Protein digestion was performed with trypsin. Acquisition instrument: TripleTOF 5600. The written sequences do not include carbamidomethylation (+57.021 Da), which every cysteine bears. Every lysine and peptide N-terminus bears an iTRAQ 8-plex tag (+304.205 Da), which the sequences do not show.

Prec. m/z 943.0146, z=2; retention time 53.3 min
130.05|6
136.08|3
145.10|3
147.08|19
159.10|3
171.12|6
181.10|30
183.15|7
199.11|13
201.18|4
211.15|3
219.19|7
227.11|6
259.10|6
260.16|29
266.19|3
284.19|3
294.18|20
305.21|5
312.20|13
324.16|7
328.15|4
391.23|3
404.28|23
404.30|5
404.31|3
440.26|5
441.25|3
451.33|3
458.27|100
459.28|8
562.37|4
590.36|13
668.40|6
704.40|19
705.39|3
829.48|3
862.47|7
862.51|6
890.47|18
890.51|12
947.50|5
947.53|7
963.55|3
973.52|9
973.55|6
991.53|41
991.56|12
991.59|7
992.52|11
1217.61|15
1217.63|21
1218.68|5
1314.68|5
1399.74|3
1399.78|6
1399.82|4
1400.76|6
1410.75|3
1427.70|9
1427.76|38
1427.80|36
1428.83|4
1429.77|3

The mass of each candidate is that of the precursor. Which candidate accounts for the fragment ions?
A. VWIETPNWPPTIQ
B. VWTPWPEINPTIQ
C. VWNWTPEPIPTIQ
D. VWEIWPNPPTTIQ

Best fit: C

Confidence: 99%
Fragment ions: 130.05 y1-NH3; 147.08 y1; 181.10 internal TP-H2O; 199.11 internal TP; 260.16 y2; 305.21 whole tag; 324.16 internal PEP; 328.15 internal TPE; 404.28 b1; 458.27 y4; 562.37 a2; 590.36 b2; 668.40 y6; 704.40 b3; 890.47 b4; 973.52 b5-H2O; 991.53 b5; 1217.63 b7; 1314.68 b8; 1410.75 b9-NH3; 1427.76 b9